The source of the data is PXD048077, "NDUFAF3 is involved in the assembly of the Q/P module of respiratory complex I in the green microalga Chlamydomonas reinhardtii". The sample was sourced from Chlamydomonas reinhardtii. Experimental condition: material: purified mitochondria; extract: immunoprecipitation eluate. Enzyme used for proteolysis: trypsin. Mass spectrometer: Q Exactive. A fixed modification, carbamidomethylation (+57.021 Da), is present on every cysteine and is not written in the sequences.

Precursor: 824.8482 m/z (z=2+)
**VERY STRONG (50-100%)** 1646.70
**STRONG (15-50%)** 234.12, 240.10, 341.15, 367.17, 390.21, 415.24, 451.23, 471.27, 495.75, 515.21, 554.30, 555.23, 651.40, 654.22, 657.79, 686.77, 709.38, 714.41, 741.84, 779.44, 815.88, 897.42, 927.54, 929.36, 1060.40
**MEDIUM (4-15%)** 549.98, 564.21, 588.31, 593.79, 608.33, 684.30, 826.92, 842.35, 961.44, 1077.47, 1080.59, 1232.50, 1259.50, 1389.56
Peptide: LFEQAMSDEM(+15.99)FER [90%]
Modified residues: oxidation on M10
Theoretical neutral mass: 1647.6909 Da
Mass error: -5.5 ppm
Explained intensity: 11%
From protein: Uncharacterized protein (CHLRE_13g571100v5, A0A2K3CZN7)
Residues: 33-45
Protein's organism: Chlamydomonas reinhardtii
Neutral mass: 1647.682 Da
Ion assignments: 451.23 is y3 | 842.35 is y6 | 929.36 is y7 | 1060.40 is y8 | 1259.50 is y10